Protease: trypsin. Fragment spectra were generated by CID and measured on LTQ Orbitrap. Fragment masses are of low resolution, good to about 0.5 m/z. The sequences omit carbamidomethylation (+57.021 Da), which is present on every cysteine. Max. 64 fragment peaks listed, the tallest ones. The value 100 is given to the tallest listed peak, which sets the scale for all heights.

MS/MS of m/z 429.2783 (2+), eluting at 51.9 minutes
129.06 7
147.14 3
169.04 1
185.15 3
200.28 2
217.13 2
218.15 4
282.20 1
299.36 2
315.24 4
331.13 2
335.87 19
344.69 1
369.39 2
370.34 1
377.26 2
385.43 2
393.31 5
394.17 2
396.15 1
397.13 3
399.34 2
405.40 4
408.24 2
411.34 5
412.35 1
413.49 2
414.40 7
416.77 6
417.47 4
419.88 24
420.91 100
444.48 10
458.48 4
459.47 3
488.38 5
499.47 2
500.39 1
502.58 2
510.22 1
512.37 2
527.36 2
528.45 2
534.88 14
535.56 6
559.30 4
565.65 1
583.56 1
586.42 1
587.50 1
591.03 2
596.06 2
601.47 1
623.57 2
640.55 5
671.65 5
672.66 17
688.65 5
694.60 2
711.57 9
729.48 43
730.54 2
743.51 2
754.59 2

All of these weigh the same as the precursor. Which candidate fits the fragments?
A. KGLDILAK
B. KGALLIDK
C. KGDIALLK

A, i.e. KGLDILAK.

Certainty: 99%
Fragment matches:
- 147.14: y1
- 218.15: y2
- 299.36: b3
- 414.40: b4
- 444.48: y4
- 640.55: b6
- 672.66: y6
- 711.57: b7
- 729.48: y7
- 730.54: y7 isotope